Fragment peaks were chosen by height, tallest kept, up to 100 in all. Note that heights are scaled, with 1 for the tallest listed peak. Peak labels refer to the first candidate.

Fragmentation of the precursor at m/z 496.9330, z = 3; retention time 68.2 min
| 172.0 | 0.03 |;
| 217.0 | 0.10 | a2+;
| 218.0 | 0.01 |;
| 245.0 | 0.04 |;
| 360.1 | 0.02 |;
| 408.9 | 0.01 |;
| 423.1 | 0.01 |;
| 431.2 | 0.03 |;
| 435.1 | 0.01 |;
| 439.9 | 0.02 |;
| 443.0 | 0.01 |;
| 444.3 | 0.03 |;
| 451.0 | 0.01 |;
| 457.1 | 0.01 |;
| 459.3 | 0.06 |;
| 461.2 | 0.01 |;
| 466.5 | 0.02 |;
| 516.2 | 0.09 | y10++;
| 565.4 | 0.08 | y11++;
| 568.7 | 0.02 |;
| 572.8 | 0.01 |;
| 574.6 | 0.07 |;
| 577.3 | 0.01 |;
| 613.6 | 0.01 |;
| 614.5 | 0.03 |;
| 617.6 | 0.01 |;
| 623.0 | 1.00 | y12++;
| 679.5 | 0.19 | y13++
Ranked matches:
* MIDVIGVTRGKGNE - very likely, 90%
Modifications: none | Elemental formula: C62H109N19O21S | Calculated mass: 1487.7766 Da | Matched intensity: 74% | Cleavages seen: 4 of 13

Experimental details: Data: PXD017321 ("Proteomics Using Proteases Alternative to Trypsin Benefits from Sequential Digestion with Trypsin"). The sample was sourced from Schizosaccharomyces pombe OY26. Recorded for this sample: strain: oy26; material: whole cell lysate; extract: in-gel digest with GluC. The digestion used Glu-C. Measured on LTQ Orbitrap Elite (CID). Fragments were measured at unit resolution, so match them within 0.5 m/z.